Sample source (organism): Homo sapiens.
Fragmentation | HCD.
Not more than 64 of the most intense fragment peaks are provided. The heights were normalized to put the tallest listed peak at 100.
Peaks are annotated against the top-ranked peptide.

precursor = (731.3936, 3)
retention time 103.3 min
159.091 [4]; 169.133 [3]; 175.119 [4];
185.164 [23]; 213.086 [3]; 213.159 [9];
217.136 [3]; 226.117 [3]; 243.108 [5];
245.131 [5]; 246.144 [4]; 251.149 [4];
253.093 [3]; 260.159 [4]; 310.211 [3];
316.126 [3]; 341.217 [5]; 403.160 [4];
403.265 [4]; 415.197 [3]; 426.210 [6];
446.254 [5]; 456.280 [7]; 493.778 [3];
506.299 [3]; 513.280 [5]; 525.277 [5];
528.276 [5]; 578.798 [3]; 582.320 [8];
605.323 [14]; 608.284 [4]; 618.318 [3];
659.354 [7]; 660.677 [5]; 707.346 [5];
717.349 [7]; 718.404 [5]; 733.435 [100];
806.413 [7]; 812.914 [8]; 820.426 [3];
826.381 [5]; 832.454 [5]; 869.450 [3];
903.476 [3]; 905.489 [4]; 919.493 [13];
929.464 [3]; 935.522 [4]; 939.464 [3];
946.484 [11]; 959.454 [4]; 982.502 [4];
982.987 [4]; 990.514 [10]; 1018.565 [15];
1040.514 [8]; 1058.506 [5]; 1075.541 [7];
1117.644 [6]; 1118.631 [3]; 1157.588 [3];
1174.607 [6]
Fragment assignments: y3 403.27 | y5 605.32 | y6 718.40 | y7 832.45 | y8 946.48 | y9 1075.54 | y10 1174.61 | y14²⁺ 812.91 | y15²⁺ 869.45 | y17²⁺ 990.51 | y17³⁺ 660.68 | b2 213.16 | b7 820.43 | b8 919.49 | b9 1018.57 | b10 1117.64 | y8-NH3 929.46 | y9-NH3 1058.51 | y10-NH3 1157.59 | y10-H2O²⁺ 578.80 | a2 185.16
Best match: LVNQLHDVVVENNLSDKQK (prob. 0.99)
Modified residues: none
Calculated monoisotopic mass: 2191.1597 Da
Matched intensity: 36%
Cleavages seen: 12 of 18
Source protein: Replication factor C subunit 4 (RFC4, P35249)
Species: Homo sapiens
Order taken from the database: L1-V2, N3-Q4, H6-D7, S15-D16, K17-K19